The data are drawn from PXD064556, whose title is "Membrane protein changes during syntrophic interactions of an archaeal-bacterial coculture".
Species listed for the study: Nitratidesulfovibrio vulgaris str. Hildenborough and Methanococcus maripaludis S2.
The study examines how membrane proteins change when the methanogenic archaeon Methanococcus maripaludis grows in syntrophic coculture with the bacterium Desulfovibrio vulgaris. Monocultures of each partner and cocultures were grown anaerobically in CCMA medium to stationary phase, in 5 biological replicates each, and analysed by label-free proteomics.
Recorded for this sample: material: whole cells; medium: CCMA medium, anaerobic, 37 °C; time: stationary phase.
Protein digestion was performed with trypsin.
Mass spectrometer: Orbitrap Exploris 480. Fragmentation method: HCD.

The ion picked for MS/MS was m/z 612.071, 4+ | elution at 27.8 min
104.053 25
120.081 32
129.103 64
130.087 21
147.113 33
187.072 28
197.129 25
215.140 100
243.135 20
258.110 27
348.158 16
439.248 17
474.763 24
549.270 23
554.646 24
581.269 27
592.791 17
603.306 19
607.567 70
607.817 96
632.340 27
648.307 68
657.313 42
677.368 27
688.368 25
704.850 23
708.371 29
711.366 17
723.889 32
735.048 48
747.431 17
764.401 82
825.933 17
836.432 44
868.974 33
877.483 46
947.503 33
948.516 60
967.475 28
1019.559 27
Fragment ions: y1 at 147.113 | y5 at 549.270 | y6 at 677.368 | y7 at 764.401 | y8 at 877.483 | y8++ at 439.248 | y9 at 948.516 | y9++ at 474.763 | y10 at 1019.559 | y14++ at 688.368 | y15++ at 723.889 | y17++ at 825.933 | y21+++ at 711.366 | y22+++ at 735.048 | b2 at 243.135 | b13++ at 657.313 | y1-H2O at 129.103 | y1-NH3 at 130.087 | b13-H2O++ at 648.307 | b14-H2O++ at 704.850 | a2 at 215.140 | p-H2O++++ at 607.567 | p-NH3++++ at 607.817 | internal AD at 187.072 | Imm-M at 104.053 | Imm-F at 120.081
Assignment: ELADKTHGFAGADLAALSKEAAMK
Conf.: 99%
Modifications: none
Calculated monoisotopic mass: 2444.2370 Da
Backbone bonds with an ion: 13 of 23
Source protein: CDC48 cell division cycle protein family member (MMP0176, Q6M0U2)
Species: Methanococcus maripaludis
Observed mass: 2444.255 Da
Stretches of unproven order: E1-L2, D4-H7, G8-F9, G11-D13, E20-M23